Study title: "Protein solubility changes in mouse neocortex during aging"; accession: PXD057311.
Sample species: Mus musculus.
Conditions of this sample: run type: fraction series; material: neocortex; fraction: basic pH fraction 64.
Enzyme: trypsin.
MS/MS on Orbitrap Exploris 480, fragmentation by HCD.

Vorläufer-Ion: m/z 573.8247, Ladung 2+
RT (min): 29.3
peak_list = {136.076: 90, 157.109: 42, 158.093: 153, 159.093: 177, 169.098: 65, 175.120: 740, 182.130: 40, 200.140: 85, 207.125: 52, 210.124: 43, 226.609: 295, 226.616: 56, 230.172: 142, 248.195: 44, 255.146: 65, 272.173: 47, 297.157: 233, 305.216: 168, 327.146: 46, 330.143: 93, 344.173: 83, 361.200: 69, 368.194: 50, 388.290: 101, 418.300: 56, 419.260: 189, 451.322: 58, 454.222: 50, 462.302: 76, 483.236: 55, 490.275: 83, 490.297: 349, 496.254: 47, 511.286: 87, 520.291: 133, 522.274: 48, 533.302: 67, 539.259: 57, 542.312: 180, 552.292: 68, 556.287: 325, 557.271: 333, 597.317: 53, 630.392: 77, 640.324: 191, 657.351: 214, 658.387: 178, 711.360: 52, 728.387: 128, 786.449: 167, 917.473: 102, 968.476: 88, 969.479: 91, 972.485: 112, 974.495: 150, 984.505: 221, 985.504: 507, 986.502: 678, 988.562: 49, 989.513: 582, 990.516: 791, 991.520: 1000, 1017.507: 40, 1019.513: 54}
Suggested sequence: [TMTpro]-NAPAQWR (firm)
Modifications: a TMTpro tag on the N-terminus | Theoretical neutral mass: 1145.6266 Da | Error: +7.2 ppm | Cleavages seen: 5 of 6 | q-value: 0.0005 | Organism: Mus musculus | Observed mass: 1145.635 Da | Order taken from the database: P3-A4
Peak labels:
| m/z | ion |
|---|---|
| 175.12 | y1 |
| 361.20 | y2 |
| 657.35 | y5 |
| 728.39 | y6 |
| 419.26 | b1 |
| 490.30 | b2 |
| 658.39 | b4 |
| 786.45 | b5 |
| 157.11 | y1-18 |
| 158.09 | y1-17 |
| 344.17 | y2-17 |
| 640.32 | y5-17 |
| 711.36 | y6-17 |
| 462.30 | a2 |
| 630.39 | a4 |
| 297.16 | int. PAQ |
| 368.19 | int. APAQ |
| 483.24 | int. PAQW |
| 159.09 | immonium W |
| 305.22 | whole tag |